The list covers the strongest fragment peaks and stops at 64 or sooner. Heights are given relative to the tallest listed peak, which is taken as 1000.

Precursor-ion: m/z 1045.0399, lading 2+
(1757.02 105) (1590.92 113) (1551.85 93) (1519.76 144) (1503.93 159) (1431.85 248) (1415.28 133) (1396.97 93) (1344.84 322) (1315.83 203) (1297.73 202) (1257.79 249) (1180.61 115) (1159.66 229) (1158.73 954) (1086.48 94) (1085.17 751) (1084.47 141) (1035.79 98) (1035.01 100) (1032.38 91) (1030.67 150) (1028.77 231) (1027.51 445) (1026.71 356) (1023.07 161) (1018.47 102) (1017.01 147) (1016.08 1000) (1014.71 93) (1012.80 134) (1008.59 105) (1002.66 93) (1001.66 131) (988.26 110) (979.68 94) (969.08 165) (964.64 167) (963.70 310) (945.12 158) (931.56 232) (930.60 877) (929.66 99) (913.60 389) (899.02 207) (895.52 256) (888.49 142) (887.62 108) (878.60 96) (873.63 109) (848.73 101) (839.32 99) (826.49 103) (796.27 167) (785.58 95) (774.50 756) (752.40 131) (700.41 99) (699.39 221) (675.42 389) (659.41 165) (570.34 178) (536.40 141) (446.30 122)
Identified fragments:
1158.73	y11
930.60	y9
774.50	y7
675.42	y6
913.60	b9-H2O
1026.71	b10-H2O
1344.84	y13
1257.79	y12
1431.85	y14
931.56	b9
1315.83	b13
1297.73	b13-H2O
945.12	y18++
888.49	y17++
446.30	y4
873.63	y8
1757.02	b17
Best match: TVLSEQSSVIDGVVNDLGEK
ID confidence: 99%
Mods: none
Elemental formula: C88H149N23O35
Calculated mass: 2088.0586 Da
Mass error: +3.2 ppm
Matched intensity: 41%
Protein: Methyl-accepting transducer domain-containing protein (BAE27_03850, A0A1E7YPW1)
Organism: Acidithiobacillus caldus
Order taken from the database: T1-V2, S4-Q6, I10-D11, N15-D16, G18-K20

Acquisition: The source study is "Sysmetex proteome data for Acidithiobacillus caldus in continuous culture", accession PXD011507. The material is from Acidithiobacillus caldus. Proteins were subjected to digestion with trypsin. The measurements used LTQ Orbitrap Elite as the mass spectrometer and CID for fragmentation. Low-resolution MS/MS; allow 0.5 m/z on fragment masses.